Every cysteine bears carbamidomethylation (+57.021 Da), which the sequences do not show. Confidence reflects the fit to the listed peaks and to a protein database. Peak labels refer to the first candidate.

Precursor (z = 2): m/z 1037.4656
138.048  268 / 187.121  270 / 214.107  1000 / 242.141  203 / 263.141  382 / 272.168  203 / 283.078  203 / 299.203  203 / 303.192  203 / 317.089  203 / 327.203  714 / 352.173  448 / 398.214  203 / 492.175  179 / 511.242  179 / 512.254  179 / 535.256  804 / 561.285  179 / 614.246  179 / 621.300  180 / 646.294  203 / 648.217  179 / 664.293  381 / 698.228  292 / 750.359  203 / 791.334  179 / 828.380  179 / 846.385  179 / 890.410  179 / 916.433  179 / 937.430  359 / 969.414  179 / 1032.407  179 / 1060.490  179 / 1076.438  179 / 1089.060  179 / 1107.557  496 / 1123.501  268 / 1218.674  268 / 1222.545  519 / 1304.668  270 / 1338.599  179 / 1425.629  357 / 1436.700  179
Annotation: 535.256 = y4 | 327.203 = b3 | 1222.545 = y10 | 664.293 = y5 | 299.203 = a3 | 646.294 = y5-H2O
Peptide call: VNIYCSDDGIWSEWSDK
Assignment confidence: fairly confident, 90%
Theoretical neutral mass: 2072.8786 Da; Precursor error: +18.4 ppm; Bonds covered: 4 of 16; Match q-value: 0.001; Protein: Interleukin-13 receptor subunit alpha-2 (IL13RA2, Q14627); Residues whose order the peaks leave open: V1-I3, Y4-D7, D8-S12, W14-K17

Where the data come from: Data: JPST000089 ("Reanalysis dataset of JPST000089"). Sample origin: Homo sapiens. Sample details: strain: TIG-120; material: dermal fibroblast cells. The digestion used trypsin. The instrument in this experiment was TripleTOF 5600.